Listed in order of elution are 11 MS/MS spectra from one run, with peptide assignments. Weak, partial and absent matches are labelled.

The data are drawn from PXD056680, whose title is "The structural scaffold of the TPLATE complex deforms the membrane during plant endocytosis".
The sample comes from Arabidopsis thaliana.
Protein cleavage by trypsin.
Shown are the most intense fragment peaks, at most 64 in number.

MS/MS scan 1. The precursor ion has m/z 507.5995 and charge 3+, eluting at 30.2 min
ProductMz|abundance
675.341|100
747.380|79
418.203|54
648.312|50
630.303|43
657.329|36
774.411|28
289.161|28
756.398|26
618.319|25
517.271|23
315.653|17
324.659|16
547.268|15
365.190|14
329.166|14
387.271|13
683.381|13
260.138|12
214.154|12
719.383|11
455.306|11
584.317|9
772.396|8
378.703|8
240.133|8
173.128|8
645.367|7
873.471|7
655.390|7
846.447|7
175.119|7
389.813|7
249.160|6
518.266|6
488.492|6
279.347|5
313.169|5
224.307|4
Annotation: 175.119 -> y1, 289.161 -> y3, 418.203 -> y4, 517.271 -> y5, 618.319 -> y6, 675.341 -> y7, 774.411 -> y8, 873.471 -> y9, 547.268 -> b4, 648.312 -> b5, 324.659 -> b5^2, 747.380 -> b6, 846.447 -> b7, 657.329 -> y7-H2O, 329.166 -> y7-H2O^2, 756.398 -> y8-H2O, 378.703 -> y8-H2O^2, 584.317 -> b5-CH4SO, 630.303 -> b5-H2O, 315.653 -> b5-H2O^2, 683.381 -> b6-CH4SO, 365.190 -> b6-H2O^2, 719.383 -> a6
ID: [Carbamidomethyl]-RM[Oxidation]SVTVVGTVEGGR
Certainty: leaning
Competing matches: none in contention

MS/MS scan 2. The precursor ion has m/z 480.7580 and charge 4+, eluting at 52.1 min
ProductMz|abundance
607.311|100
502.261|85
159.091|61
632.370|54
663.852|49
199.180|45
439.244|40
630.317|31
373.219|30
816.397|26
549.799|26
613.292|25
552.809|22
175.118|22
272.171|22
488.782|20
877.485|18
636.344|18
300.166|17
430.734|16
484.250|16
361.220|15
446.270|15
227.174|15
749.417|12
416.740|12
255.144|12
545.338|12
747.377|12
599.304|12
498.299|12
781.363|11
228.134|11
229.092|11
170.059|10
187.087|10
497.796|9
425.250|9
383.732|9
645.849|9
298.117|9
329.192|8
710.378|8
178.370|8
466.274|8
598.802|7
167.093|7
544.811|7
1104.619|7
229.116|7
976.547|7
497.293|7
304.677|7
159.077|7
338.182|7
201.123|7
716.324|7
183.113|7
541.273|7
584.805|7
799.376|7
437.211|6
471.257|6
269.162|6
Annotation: 175.118 -> y1, 272.171 -> y2, 373.219 -> y3, 502.261 -> y4, 630.317 -> y5, 816.397 -> y6, 636.344 -> b5, 877.485 -> b7, 439.244 -> b7^2, 976.547 -> b8, 488.782 -> b8^2, 1104.619 -> b9, 552.809 -> b9^2, 645.849 -> b10^2, 255.144 -> y2-NH3, 484.250 -> y4-H2O, 613.292 -> y5-NH3, 799.376 -> y6-NH3, 430.734 -> b7-NH3^2, 228.134 -> int(QV), 437.211 -> int(H[Carbamidomethyl]EI), 159.091 -> W immonium
ID: KH[Carbamidomethyl]EIALQVQWQETPR
Certainty: tentative
Competing matches: KHE[Carbamidomethyl]IALQVQWQETPR (doubtful); [Carbamidomethyl]-KHEIALQVQWQETPR (doubtful)

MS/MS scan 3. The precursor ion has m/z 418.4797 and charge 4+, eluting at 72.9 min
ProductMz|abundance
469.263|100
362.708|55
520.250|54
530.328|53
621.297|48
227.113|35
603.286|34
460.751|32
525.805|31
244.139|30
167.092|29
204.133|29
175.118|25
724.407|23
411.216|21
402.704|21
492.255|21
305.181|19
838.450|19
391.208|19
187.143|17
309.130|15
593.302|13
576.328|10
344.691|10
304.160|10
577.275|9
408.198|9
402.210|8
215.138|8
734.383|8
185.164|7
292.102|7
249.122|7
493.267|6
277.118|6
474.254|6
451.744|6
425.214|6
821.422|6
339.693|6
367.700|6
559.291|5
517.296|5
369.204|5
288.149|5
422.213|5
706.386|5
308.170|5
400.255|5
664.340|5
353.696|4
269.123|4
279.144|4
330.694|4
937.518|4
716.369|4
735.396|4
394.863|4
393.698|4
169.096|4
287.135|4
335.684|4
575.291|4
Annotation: 175.118 -> y1, 304.160 -> y2, 530.328 -> y4, 724.407 -> y5, 362.708 -> y5^2, 838.450 -> y6, 937.518 -> y7, 469.263 -> y7^2, 525.805 -> y8^2, 576.328 -> y9^2, 244.139 -> b2, 391.208 -> b3, 520.250 -> b4, 621.297 -> b5, 734.383 -> b6, 474.254 -> b8^2, 287.135 -> y2-NH3, 821.422 -> y6-NH3, 411.216 -> y6-NH3^2, 460.751 -> y7-NH3^2, 517.296 -> y8-NH3^2, 227.113 -> b2-NH3, 603.286 -> b5-H2O, 716.369 -> b6-H2O, 492.255 -> a4, 593.302 -> a5, 706.386 -> a6, 187.143 -> int(TL-CO), 215.138 -> int(TL), 249.122 -> int(FE-CO), 277.118 -> int(FE), 308.170 -> int(H[Carbamidomethyl]L), 309.130 -> int(NH[Carbamidomethyl]), 408.198 -> int(VNH[Carbamidomethyl]), 422.213 -> int(NH[Carbamidomethyl]L)
ID: SRFETLVNH[Carbamidomethyl]LIER
Certainty: fairly confident
Competing matches: none in contention
Mods: carbamidomethylation on H9; Calculated monoisotopic mass: 1669.8900 Da

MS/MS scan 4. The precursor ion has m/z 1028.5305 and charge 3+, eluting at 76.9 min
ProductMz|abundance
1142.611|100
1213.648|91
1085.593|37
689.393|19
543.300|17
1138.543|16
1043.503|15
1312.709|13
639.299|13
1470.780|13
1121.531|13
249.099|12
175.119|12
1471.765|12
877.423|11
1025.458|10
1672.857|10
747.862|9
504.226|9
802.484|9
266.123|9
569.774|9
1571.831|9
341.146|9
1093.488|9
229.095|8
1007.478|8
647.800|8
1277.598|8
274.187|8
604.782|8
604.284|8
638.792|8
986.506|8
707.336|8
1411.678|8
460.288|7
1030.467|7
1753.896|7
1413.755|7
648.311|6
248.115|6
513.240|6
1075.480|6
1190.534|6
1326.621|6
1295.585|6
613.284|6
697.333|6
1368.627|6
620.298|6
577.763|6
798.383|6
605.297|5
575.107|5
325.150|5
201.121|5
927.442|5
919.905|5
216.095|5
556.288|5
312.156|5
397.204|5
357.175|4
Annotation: 175.119 -> y1, 274.187 -> y2, 460.288 -> y4, 689.393 -> y6, 802.484 -> y7, 1085.593 -> y9, 543.300 -> y9^2, 1142.611 -> y10, 1213.648 -> y11, 1312.709 -> y12, 1413.755 -> y13, 1470.780 -> y14, 1571.831 -> y15, 1672.857 -> y16, 266.123 -> b2, 1025.458 -> b11, 513.240 -> b11^2, 1138.543 -> b12, 569.774 -> b12^2, 613.284 -> b13^2, 1411.678 -> b15, 248.115 -> b2-H2O, 249.099 -> b2-NH3, 504.226 -> b5-NH3, 1121.531 -> b12-NH3, 604.284 -> b13-H2O^2, 604.782 -> b13-NH3^2, 1295.585 -> b14-NH3, 647.800 -> b14-H2O^2, 697.333 -> b15-H2O^2, 747.862 -> b16-H2O^2, 798.383 -> b17-H2O^2, 877.423 -> b19-H2O^2, 927.442 -> b20-NH3^2, 201.121 -> int(IS), 216.095 -> int(QS), 341.146 -> int(GPE[Carbamidomethyl]), 397.204 -> int(PE[Carbamidomethyl]I)
ID: QHPTGSASTTGISSVTTGTVAGPE[Carbamidomethyl]ITQSVVR
Certainty: leaning
Competing matches: none in contention

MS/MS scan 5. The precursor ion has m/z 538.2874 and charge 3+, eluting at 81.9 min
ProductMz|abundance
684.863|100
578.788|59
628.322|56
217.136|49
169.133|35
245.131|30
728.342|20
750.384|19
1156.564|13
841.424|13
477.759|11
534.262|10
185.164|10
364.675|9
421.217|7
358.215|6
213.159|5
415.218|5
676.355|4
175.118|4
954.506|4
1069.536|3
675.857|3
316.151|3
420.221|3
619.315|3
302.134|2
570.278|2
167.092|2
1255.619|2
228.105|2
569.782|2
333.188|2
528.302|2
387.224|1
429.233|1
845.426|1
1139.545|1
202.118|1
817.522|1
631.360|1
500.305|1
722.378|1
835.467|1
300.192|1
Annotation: 175.118 -> y1, 333.188 -> y3, 420.221 -> y4, 534.262 -> y5, 728.342 -> y6, 364.675 -> y6^2, 841.424 -> y7, 421.217 -> y7^2, 954.506 -> y8, 477.759 -> y8^2, 1069.536 -> y9, 1156.564 -> y10, 578.788 -> y10^2, 628.322 -> y11^2, 684.863 -> y12^2, 750.384 -> y13^2, 245.131 -> b2, 358.215 -> b3, 1139.545 -> y10-NH3, 569.782 -> y10-H2O^2, 570.278 -> y10-NH3^2, 619.315 -> y11-H2O^2, 675.857 -> y12-H2O^2, 676.355 -> y12-NH3^2, 217.136 -> a2, 185.164 -> int(LV-CO), 213.159 -> int(LV), 300.192 -> int(LVS), 302.134 -> int(VSD), 316.151 -> int(SDI), 415.218 -> int(LVSD), 429.233 -> int(SDIL)
ID: LMLVSDILH[Carbamidomethyl]NSSAR
Certainty: fairly confident
Competing matches: none in contention
Mods: carbamidomethylation on H9; Calculated monoisotopic mass: 1611.8403 Da

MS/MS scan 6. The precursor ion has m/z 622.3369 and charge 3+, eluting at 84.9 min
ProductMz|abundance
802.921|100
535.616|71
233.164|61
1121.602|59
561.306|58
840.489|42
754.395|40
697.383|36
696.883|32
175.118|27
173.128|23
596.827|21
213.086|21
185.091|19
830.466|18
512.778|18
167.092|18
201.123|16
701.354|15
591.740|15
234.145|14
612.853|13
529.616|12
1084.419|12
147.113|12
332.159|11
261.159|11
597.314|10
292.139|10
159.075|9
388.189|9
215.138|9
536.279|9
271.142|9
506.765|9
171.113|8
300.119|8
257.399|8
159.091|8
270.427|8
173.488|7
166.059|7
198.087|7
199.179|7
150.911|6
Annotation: 175.118 -> y1, 830.466 -> y7, 512.778 -> y8^2, 1121.602 -> y9, 561.306 -> y9^2, 596.827 -> y10^2, 696.883 -> y12^2, 754.395 -> y13^2, 802.921 -> y14^2, 535.616 -> y14^3, 261.159 -> b2, 233.164 -> a2, 173.128 -> int(SL-CO), 185.091 -> int(PD-CO), 201.123 -> int(SL), 213.086 -> int(PD), 292.139 -> int(PH[Carbamidomethyl]), 300.119 -> int(PDS), 697.383 -> y12^2 isotope
ID: FLPDSLAPH[Carbamidomethyl]TEAQLLR
Certainty: leaning
Competing matches: none in contention

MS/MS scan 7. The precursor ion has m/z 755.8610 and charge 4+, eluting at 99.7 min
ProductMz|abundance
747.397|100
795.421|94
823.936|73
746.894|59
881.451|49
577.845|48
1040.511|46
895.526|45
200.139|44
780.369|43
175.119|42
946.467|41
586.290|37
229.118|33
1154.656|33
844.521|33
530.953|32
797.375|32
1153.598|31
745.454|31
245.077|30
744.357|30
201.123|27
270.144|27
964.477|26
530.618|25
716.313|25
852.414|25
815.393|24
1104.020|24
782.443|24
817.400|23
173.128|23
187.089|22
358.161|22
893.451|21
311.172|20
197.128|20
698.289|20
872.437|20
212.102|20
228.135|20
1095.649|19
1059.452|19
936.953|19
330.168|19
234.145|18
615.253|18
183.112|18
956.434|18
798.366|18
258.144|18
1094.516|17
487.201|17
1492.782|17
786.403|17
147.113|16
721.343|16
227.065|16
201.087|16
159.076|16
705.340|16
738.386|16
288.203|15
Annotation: 147.113 -> y1, 234.145 -> y2, 586.290 -> y6, 780.369 -> y7, 893.451 -> y8, 1040.511 -> y9, 1153.598 -> y10, 1492.782 -> y13, 746.894 -> y13^2, 795.421 -> y14^2, 530.618 -> y14^3, 823.936 -> y15^2, 881.451 -> y16^2, 229.118 -> b2, 358.161 -> b3, 487.201 -> b4, 615.253 -> b5, 716.313 -> b6, 815.393 -> b7, 1059.452 -> b9, 738.386 -> y13-NH3^2, 872.437 -> y16-H2O^2, 936.953 -> y17-H2O^2, 1094.516 -> y20-H2O^2, 698.289 -> b6-H2O, 797.375 -> b7-H2O, 798.366 -> b7-NH3, 201.123 -> a2, 330.168 -> a3, 201.087 -> int(AE), 227.065 -> int(DE-H2O), 245.077 -> int(DE), 530.953 -> y14^3 isotope, 747.397 -> y13^2 isotope
ID: IDEEQTVEDAEDGPPELLFIH[Carbamidomethyl]GGHTSK
Certainty: leaning
Competing matches: none in contention

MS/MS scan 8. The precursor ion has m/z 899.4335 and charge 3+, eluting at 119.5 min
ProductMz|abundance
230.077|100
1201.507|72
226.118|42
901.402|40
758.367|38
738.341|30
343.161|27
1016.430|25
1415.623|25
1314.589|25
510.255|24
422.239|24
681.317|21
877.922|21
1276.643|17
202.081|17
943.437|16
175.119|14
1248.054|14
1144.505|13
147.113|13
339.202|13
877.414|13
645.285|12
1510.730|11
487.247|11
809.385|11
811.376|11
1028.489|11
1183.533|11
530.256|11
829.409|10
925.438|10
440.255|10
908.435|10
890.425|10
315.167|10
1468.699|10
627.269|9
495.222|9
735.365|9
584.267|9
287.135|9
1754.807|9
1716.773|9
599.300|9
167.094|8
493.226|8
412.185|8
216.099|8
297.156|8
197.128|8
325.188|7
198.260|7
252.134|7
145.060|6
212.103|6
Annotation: 147.113 -> y1, 510.255 -> y4, 681.317 -> y6, 738.341 -> y7, 901.402 -> y8, 1016.430 -> y9, 1201.507 -> y11, 1314.589 -> y12, 877.414 -> y16^2, 230.077 -> b2, 343.161 -> b3, 645.285 -> b6, 758.367 -> b7, 829.409 -> b8, 943.437 -> b9, 493.226 -> y4-NH3, 412.185 -> b4-H2O, 627.269 -> b6-H2O, 925.438 -> b9-H2O, 145.060 -> a1, 202.081 -> a2, 315.167 -> a3, 212.103 -> int(NP), 216.099 -> int(TN), 226.118 -> int(PQ), 339.202 -> int(PQL), 877.922 -> y16^2 isotope
ID: [Carbamidomethyl]-DGISTNLANPQLTLGQDYGGNFSEK
Certainty: leaning
Competing matches: D[Carbamidomethyl]GISTNLANPQLTLGQDYGGNFSEK (doubtful)

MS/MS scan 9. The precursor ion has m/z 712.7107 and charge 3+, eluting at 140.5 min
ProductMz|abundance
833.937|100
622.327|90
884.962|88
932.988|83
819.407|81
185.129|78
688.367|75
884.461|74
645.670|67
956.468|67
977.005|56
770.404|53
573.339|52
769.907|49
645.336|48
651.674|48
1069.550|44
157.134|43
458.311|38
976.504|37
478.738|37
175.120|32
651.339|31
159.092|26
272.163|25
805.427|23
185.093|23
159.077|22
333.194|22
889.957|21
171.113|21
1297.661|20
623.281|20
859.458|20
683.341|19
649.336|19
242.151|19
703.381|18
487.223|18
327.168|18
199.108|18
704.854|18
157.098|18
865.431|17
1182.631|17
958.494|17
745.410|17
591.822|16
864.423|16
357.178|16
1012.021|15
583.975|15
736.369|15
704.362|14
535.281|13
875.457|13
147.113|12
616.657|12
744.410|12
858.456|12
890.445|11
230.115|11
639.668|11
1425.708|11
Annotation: 175.120 -> y1, 458.311 -> y4, 573.339 -> y5, 688.367 -> y6, 819.407 -> y7, 956.468 -> y8, 478.738 -> y8^2, 1069.550 -> y9, 535.281 -> y9^2, 1182.631 -> y10, 591.822 -> y10^2, 1297.661 -> y11, 649.336 -> y11^2, 769.907 -> y13^2, 805.427 -> y14^2, 833.937 -> y15^2, 884.461 -> y16^2, 932.988 -> y17^2, 622.327 -> y17^3, 976.504 -> y18^2, 651.339 -> y18^3, 1012.021 -> y19^2, 185.129 -> b2, 272.163 -> b3, 704.362 -> y12-H2O^2, 704.854 -> y12-NH3^2, 875.457 -> y16-H2O^2, 157.134 -> a2, 157.098 -> int(SP-CO), 159.077 -> int(AS), 171.113 -> int(PT-CO), 185.093 -> int(SP), 199.108 -> int(PT), 230.115 -> int(TGA), 242.151 -> int(LQ), 327.168 -> int(PTGA), 357.178 -> int(LQD), 651.674 -> y18^3 isotope, 770.404 -> y13^2 isotope, 884.962 -> y16^2 isotope, 977.005 -> y18^2 isotope
ID: LASPTGALQDILHMN[Deamidated]DVLAR
Certainty: confident
Competing matches: none in contention
Mods: deamidation on N15; Calculated monoisotopic mass: 2135.1045 Da

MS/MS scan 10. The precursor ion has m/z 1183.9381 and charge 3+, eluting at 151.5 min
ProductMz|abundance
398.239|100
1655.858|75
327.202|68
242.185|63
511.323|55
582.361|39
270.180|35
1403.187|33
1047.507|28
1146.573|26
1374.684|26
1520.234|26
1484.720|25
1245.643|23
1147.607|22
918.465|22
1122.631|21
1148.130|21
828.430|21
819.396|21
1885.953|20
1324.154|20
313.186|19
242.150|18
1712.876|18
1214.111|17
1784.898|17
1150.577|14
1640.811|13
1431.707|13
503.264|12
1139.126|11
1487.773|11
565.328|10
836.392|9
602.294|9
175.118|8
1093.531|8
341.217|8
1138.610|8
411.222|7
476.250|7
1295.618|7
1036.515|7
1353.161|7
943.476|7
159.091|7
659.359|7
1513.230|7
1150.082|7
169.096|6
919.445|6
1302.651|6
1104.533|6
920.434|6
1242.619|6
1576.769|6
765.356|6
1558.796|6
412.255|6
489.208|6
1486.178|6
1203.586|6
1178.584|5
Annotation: 503.264 -> y4, 659.359 -> y5, 819.396 -> y6, 918.465 -> y7, 1047.507 -> y8, 1146.573 -> y9, 1245.643 -> y10, 1374.684 -> y11, 1487.773 -> y12, 1558.796 -> y13, 1655.858 -> y14, 828.430 -> y14^2, 1784.898 -> y15, 1885.953 -> y16, 943.476 -> y16^2, 1036.515 -> y17^2, 1093.531 -> y18^2, 1150.082 -> y19^2, 1214.111 -> y21^2, 1324.154 -> y23^2, 1403.187 -> y25^2, 1484.720 -> y26^2, 1520.234 -> y27^2, 1576.769 -> y28^2, 1640.811 -> y30^2, 270.180 -> b2, 327.202 -> b3, 398.239 -> b4, 511.323 -> b5, 582.361 -> b6, 242.185 -> a2, 169.096 -> int(PA), 242.150 -> int(IGA), 313.186 -> int(GALA), 411.222 -> int(EPAL), 159.091 -> W immonium, 1150.577 -> y19^2 isotope
ID: [Carbamidomethyl]-VIGALAYGTGYGALNWTEPALEVVEVC[Carbamidomethyl]RPC[Carbamidomethyl]VK
Certainty: leaning
Competing matches: none in contention

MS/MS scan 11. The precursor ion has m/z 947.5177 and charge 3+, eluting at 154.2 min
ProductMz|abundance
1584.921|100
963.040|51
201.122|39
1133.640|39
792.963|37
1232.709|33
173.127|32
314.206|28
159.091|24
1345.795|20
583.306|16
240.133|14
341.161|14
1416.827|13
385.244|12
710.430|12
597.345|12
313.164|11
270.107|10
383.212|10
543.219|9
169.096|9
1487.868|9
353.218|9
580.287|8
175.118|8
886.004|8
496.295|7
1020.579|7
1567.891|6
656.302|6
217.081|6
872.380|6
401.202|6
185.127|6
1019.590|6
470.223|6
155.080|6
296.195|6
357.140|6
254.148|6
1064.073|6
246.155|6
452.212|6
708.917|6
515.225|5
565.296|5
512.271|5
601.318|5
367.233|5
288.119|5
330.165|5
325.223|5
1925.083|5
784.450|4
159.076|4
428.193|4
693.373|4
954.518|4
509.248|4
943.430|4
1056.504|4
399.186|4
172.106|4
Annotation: 175.118 -> y1, 246.155 -> y2, 383.212 -> y3, 496.295 -> y4, 597.345 -> y5, 710.430 -> y6, 1019.590 -> y9, 1133.640 -> y10, 1232.709 -> y11, 1345.795 -> y12, 1416.827 -> y13, 708.917 -> y13^2, 1487.868 -> y14, 1584.921 -> y15, 792.963 -> y15^2, 886.004 -> y16^2, 1925.083 -> y18, 963.040 -> y18^2, 1064.073 -> y20^2, 201.122 -> b2, 314.206 -> b3, 385.244 -> b4, 601.318 -> b6, 1567.891 -> y15-NH3, 784.450 -> y15-NH3^2, 954.518 -> y18-NH3^2, 296.195 -> b3-H2O, 367.233 -> b4-H2O, 583.306 -> b6-H2O, 173.127 -> a2, 155.080 -> int(PG), 159.076 -> int(AS), 169.096 -> int(PA), 185.127 -> int(IA), 217.081 -> int(SE), 240.133 -> int(PAA), 270.107 -> int(DPG), 288.119 -> int(ASE), 330.165 -> int(SEL), 341.161 -> int(PGW), 353.218 -> int(PAAL), 357.140 -> int(SDPG), 401.202 -> int(IASE), 509.248 -> int(PGWPA), 580.287 -> int(PGWPAA), 159.091 -> W immonium
ID: SIIASELSDPGWPAALVND[Dehydrated]VLLTLHAR
Certainty: fairly confident
Competing matches: none in contention
Mods: dehydration on D19; Calculated monoisotopic mass: 2839.5232 Da